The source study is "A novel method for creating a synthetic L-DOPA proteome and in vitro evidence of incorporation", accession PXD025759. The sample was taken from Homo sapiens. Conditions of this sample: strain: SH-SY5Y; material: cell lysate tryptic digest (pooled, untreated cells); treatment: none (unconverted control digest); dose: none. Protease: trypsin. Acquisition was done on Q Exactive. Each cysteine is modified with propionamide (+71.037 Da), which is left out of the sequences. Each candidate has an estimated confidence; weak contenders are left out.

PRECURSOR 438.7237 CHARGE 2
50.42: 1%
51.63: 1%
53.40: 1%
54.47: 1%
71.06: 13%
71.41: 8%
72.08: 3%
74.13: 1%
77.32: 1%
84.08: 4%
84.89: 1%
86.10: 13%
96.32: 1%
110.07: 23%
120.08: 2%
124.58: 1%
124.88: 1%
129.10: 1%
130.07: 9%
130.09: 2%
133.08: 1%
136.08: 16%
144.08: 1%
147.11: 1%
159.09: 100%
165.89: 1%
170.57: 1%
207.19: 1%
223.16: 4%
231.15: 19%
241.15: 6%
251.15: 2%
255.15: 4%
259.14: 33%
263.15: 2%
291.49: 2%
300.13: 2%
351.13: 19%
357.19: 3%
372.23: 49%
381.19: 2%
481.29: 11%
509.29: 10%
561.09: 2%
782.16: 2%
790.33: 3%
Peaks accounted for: b_3 at 372.23; immonium K-NH3 at 84.08; y_1-NH3 at 130.09; y_1 at 147.11; y_1-H2O at 129.10
ID: KDKNEDK (toss-up)